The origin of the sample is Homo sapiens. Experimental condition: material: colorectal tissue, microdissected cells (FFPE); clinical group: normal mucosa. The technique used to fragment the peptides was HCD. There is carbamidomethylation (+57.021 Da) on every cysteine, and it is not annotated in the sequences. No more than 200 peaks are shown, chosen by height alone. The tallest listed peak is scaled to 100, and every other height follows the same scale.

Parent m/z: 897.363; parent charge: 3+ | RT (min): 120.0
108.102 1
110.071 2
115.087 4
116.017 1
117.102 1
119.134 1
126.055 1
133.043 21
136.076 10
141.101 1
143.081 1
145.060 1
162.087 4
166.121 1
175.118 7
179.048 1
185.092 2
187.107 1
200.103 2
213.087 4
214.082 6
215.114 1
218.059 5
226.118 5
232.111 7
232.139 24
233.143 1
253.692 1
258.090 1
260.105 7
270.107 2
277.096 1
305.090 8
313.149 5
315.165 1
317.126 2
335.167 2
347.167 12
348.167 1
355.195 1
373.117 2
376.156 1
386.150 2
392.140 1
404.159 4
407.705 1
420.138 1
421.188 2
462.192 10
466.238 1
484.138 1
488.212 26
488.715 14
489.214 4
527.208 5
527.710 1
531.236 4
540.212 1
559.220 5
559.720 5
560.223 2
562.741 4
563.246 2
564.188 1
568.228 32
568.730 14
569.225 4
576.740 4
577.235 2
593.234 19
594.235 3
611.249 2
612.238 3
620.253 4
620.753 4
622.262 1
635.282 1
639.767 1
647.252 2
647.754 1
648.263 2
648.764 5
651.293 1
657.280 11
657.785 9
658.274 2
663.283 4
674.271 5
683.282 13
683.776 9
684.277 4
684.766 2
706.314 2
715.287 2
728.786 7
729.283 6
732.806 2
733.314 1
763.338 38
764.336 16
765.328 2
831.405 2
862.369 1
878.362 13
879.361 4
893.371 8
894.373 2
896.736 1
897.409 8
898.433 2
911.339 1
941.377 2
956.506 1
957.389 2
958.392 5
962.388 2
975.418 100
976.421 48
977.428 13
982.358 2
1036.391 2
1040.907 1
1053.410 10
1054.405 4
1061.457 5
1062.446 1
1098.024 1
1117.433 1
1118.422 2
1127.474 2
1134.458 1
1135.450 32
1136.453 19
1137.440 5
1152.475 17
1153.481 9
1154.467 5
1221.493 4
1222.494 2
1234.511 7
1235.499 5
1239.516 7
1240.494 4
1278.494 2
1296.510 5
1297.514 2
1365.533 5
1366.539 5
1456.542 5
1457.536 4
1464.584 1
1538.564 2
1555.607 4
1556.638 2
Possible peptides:
- AAGYYHTECVSGCVCPDGLMDDGR, probability 0.99
Modifications: only the fixed ones | Calculated mass: 2689.0665 Da | Protein's organism: Homo sapiens | Neutral mass: 2689.067 Da | Stretches of unproven order: Y4-H6, T7-E8
Fragment assignments:
175.118: y1
232.139: y2
347.167: y3
462.192: y4
593.234: y5
706.314: y6
763.338: y7
878.362: y8
975.418: y9
488.212: y9^2
1135.450: y10
568.228: y10^2
1234.511: y11
143.081: b2
200.103: b3
663.283: b6
893.371: b8
1053.410: b9
527.208: b9^2
1152.475: b10
576.740: b10^2
1239.516: b11
620.253: b11^2
1296.510: b12
648.764: b12^2
1456.542: b13
728.786: b13^2
1555.607: b14
215.114: y2-NH3
957.389: y9-H2O
958.392: y9-NH3
1117.433: y10-H2O
1118.422: y10-NH3
559.220: y10-H2O^2
1134.458: b10-H2O
1221.493: b11-H2O
611.249: b11-H2O^2
1278.494: b12-H2O
639.767: b12-H2O^2
115.087: a2
145.060: internal SG
185.092: internal PD-CO
187.107: internal VS
213.087: internal PD
218.059: internal GC
232.111: internal CV-CO
258.090: internal CP
260.105: internal CV
270.107: internal PDG
305.090: internal SGC
317.126: internal GCV
373.117: internal CPD
404.159: internal CVSG
420.138: internal CVC
110.071: immonium H
133.043: immonium C(cam)
136.076: immonium Y
233.143: y2 13C
348.167: y3 13C
488.715: y9^2 13C
489.214: y9^2 13C2
527.710: b9^2 13C
559.720: y10-H2O^2 13C
560.223: y10-H2O^2 13C2
568.730: y10^2 13C
594.235: y5 13C
620.753: b11^2 13C
729.283: b13^2 13C
764.336: y7 13C
879.361: y8 13C
894.373: b8 13C
976.421: y9 13C
977.428: y9 13C2
1054.405: b9 13C
1136.453: y10 13C
1153.481: b10 13C
1222.494: b11-H2O 13C
1297.514: b12 13C
1457.536: b13 13C